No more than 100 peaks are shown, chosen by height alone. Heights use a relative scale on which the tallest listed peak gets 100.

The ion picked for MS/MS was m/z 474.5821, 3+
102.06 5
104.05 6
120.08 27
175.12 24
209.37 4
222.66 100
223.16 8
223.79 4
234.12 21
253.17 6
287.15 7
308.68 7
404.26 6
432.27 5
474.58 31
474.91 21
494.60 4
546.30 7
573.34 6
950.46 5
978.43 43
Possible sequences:
  FRLEMEGDLRR [90%]
Modified residues: none
Theoretical neutral mass: 1420.7245 Da
Explained intensity: 82%
Bond coverage: 4 of 10
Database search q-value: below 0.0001
From protein: PfkB family carbohydrate kinase (NVIE_005540, A0A060HDE7)
Residues: 83-93
Taxon: Nitrososphaera viennensis
Measured neutral mass: 1420.724 Da
Order taken from the database: F1-E4, M5-E6, G7-D8, L9-R10
Fragment annotation:
175.12 y1
222.66 y3^2
308.68 y5^2
546.30 b4
978.43 b8
287.15 b2-NH3
474.58 parent^3
102.06 imm E
104.05 imm M
120.08 imm F
223.16 y3^2+i
474.91 parent^3+i

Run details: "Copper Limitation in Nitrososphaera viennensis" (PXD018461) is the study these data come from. Material from Nitrososphaera viennensis EN76 was analysed. enzyme=trypsin. Data acquired on Q Exactive Plus. Note that fragments of known charge are reported as if singly charged.